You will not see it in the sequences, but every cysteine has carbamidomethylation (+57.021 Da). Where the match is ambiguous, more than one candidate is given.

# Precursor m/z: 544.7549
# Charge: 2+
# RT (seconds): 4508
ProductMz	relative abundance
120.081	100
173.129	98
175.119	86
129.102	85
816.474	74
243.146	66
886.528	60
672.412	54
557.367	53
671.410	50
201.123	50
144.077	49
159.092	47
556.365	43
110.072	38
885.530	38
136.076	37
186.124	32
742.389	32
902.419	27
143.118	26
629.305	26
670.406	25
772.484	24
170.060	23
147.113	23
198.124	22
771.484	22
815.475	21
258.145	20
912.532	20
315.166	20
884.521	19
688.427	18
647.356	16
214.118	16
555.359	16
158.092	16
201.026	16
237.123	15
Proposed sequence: WCLYQYR - 99%
Formula: C51H69N13O12S
Monoisotopic mass: 1087.4909 Da
Error: +4.0 ppm
Bonds covered: 4 of 6
Protein match: Uncharacterized protein (GEV33_007797, A0A8J6HIJ5)
Protein positions: 168-174
Taxon: Tenebrio molitor
Order not shown by the fragments: Y4-Y6
Ion assignments:
- 175.119: y1
- 629.305: y4
- 742.389: y5
- 902.419: y6
- 158.092: y1-17
- 136.076: immonium Y
- 159.092: immonium W

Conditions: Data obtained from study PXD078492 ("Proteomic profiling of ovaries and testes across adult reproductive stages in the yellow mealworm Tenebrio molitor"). Organism of origin: Tenebrio molitor. Sample details: material: ovary; time: 1 days post-eclosion. The digesting enzyme was trypsin. Spectra were acquired by HCD fragmentation; the instrument was Q Exactive HF.